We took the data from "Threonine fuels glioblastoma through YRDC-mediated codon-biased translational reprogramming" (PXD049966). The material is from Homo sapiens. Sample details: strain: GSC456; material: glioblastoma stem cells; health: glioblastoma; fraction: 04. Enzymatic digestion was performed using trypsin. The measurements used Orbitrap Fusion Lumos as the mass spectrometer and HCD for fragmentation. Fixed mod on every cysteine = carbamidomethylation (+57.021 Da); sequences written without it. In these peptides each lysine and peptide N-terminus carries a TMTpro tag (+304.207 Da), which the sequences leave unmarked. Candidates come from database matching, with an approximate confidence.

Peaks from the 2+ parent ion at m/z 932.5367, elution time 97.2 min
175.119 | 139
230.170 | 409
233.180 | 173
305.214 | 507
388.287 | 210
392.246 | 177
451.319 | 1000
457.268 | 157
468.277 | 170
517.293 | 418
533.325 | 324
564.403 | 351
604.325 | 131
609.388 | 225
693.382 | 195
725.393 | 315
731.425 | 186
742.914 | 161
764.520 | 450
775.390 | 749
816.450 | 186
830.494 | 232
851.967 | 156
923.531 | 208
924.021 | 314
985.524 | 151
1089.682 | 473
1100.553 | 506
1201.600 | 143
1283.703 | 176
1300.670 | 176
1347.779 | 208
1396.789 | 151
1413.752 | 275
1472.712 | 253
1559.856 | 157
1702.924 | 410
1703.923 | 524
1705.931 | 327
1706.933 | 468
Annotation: y1 451.319, y2 564.403, y4 764.520, y7 1089.682, y10 1347.779, b2 517.293, b3 604.325, b5 775.390, b7 985.524, b8 1100.553, b9 1201.600, b10 1300.670, b11 1413.752, parent-H2O^2 923.531, parent-NH3^2 924.021, intact tag 305.214
Peptide call: PDSGNPLDTVLK
Est. probability: 90%
Molecular formula: C70[13C]14H140N16[15N]4O26
Error: -0.6 ppm
Cleavages seen: 8 of 11
Stretches of unproven order: P1-D2, G4-N5, P6-L7